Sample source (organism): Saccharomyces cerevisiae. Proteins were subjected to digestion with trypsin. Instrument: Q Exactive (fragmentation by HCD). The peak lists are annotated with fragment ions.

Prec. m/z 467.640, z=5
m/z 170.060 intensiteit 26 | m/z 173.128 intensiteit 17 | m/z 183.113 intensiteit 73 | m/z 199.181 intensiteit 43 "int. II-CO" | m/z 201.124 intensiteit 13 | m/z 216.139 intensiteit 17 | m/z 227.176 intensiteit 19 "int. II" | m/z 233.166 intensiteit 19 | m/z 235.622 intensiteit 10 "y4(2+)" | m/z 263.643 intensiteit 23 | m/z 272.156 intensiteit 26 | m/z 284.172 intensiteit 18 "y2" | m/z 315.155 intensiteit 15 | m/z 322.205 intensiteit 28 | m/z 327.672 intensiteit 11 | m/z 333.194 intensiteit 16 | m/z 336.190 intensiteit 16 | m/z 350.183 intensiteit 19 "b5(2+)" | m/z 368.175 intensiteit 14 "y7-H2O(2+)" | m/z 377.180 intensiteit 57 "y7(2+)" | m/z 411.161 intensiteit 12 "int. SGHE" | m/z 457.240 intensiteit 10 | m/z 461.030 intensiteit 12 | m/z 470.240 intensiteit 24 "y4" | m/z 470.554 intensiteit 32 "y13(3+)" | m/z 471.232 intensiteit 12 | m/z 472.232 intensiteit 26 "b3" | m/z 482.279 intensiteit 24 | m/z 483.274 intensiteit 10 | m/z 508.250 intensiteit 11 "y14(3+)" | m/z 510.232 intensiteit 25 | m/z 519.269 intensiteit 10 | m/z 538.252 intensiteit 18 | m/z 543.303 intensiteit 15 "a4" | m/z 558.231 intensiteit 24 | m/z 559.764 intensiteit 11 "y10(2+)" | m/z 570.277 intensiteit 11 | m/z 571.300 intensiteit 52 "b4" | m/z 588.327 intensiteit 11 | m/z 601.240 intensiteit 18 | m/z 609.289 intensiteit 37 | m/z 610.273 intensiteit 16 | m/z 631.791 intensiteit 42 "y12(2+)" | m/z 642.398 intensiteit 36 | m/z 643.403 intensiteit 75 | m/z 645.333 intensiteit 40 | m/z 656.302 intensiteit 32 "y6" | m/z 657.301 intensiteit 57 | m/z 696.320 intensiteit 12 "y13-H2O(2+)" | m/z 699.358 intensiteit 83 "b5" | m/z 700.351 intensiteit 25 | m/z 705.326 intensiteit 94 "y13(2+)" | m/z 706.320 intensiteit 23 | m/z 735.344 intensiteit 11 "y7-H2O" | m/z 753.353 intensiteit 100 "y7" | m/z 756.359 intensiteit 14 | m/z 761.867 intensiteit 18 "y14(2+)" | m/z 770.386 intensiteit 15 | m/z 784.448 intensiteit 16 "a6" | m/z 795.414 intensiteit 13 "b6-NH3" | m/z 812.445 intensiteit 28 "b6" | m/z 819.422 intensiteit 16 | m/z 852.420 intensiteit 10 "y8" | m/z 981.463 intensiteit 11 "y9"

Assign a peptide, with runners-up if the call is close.
WREVQIIFSGHEVPGEGEHK
Probability: 0.99
Runners-up: -

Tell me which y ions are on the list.
y2, y4, y6, y7, y8, y9, y10, y12, y13 and y14.